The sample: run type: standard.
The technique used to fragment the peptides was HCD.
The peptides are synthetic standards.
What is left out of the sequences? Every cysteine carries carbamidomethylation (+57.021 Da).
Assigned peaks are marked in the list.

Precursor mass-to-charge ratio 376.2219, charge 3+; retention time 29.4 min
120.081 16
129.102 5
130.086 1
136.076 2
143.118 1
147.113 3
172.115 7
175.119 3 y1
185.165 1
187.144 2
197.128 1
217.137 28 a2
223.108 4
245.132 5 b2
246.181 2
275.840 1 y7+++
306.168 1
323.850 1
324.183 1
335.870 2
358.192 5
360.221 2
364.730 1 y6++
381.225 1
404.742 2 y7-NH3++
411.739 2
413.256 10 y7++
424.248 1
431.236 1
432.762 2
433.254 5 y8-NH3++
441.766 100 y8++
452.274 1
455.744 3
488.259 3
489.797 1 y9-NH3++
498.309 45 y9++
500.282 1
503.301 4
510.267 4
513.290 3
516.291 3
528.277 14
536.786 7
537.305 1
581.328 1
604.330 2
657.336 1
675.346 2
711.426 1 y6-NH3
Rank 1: MLGPGQVRLR
Certainty: 99%
Also possible: none close
Modifications: none
Monoisotopic mass: 1125.6441 Da
Precursor neutral mass: 1125.644 Da
Stretches of unproven order: G5-L9